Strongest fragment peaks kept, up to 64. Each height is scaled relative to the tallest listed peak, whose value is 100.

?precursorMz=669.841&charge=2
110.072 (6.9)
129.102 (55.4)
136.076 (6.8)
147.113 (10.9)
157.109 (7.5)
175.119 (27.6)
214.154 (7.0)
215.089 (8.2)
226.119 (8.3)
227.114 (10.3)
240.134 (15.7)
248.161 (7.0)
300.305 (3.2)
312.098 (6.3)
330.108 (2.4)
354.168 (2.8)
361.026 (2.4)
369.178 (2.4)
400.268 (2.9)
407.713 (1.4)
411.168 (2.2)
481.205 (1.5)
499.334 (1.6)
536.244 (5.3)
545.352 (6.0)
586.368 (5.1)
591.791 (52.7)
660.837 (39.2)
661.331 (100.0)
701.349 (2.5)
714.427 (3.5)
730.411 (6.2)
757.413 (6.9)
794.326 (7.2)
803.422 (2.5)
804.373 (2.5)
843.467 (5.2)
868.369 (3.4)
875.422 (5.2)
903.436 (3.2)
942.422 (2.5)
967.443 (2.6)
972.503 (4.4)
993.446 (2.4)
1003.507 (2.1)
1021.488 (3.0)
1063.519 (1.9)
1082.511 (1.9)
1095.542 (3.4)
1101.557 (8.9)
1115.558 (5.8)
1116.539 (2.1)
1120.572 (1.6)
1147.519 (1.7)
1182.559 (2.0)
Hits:
1. SRYEEELRTR: 98%
Modifications: none
Chemical formula: C55H91N19O20
Calculated monoisotopic mass: 1337.6688 Da
From protein: Nuclear receptor corepressor 1 (Ncor1, Q60974)
Position in protein: 1929-1938
Organism: Mus musculus
Observed mass: 1337.667 Da
Stretches of unproven order: S1-R2, Y3-E4, L7-R8
Annotated peaks:
110.072 (6.9) <?>
129.102 (55.4) <?>
136.076 (6.8) <Imm-Y>
147.113 (10.9) <?>
157.109 (7.5) <y1-H2O>
175.119 (27.6) <y1>
214.154 (7.0) <?>
215.089 (8.2) <?>
226.119 (8.3) <?>
227.114 (10.3) <b2-NH3>
240.134 (15.7) <?>
248.161 (7.0) <?>
300.305 (3.2) <?>
312.098 (6.3) <?>
330.108 (2.4) <?>
354.168 (2.8) <?>
361.026 (2.4) <?>
369.178 (2.4) <?>
400.268 (2.9) <?>
407.713 (1.4) <?>
411.168 (2.2) <?>
481.205 (1.5) <?>
499.334 (1.6) <?>
536.244 (5.3) <b4>
545.352 (6.0) <y4>
586.368 (5.1) <?>
591.791 (52.7) <?>
660.837 (39.2) <parent-H2O^2>
661.331 (100.0) <parent-NH3^2>
701.349 (2.5) <?>
714.427 (3.5) <?>
730.411 (6.2) <?>
757.413 (6.9) <?>
794.326 (7.2) <b6>
803.422 (2.5) <y6>
804.373 (2.5) <?>
843.467 (5.2) <?>
868.369 (3.4) <?>
875.422 (5.2) <?>
903.436 (3.2) <?>
942.422 (2.5) <?>
967.443 (2.6) <?>
972.503 (4.4) <?>
993.446 (2.4) <?>
1003.507 (2.1) <?>
1021.488 (3.0) <?>
1063.519 (1.9) <b8>
1082.511 (1.9) <?>
1095.542 (3.4) <y8>
1101.557 (8.9) <?>
1115.558 (5.8) <?>
1116.539 (2.1) <?>
1120.572 (1.6) <?>
1147.519 (1.7) <b9-NH3>
1182.559 (2.0) <?>

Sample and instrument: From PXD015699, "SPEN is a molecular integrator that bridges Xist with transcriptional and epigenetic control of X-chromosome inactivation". Organism of origin: Mus musculus. Proteins were proteolysed with trypsin. Acquisition: HCD on Q Exactive HF-X.